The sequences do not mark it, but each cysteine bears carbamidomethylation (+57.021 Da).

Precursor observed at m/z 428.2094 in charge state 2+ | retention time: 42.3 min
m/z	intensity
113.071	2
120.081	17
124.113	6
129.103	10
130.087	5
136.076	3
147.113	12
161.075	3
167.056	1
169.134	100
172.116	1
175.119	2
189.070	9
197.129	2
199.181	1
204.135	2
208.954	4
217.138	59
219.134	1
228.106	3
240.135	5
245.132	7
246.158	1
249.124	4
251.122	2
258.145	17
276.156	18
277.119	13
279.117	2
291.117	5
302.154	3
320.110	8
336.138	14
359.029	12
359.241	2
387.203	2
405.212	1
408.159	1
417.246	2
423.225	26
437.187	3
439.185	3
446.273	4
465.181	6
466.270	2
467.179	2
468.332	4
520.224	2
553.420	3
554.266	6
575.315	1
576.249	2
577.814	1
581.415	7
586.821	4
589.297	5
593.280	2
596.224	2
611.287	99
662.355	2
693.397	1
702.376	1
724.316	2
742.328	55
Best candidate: LMGMFEK (prob. 99%)
Mods: none | Elemental formula: C38H62N8O10S2 | Monoisotopic mass: 854.4030 Da | Mass error: +1.4 ppm | Share of listed intensity explained: 66% | Protein: Rab GDP dissociation inhibitor alpha (GDI1, P31150) | Location: 131-137 | Protein's organism: Homo sapiens | Observed mass: 854.404 Da | Residues the ladder does not order: none
Peak labels: 120.081: F immonium, 129.103: y1-H2O, 130.087: y1-NH3, 147.113: y1, 161.075: internal-MG-CO, 189.070: internal-MG, 217.138: a2, 245.132: b2, 249.124: internal-FE-CO, 251.122: internal-MF-CO, 258.145: y2-H2O, 276.156: y2, 277.119: internal-FE, 279.117: internal-MF, 302.154: b3, 320.110: internal-MGM, 336.138: internal-GMF, 405.212: y3-H2O, 408.159: internal-MFE, 423.225: y3, 465.181: internal-GMFE, 467.179: internal-MGMF, 554.266: y4, 593.280: y5-H2O, 611.287: y5, 724.316: y6-H2O, 742.328: y6

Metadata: The analysed material came from Homo sapiens. How were the ions fragmented? By HCD.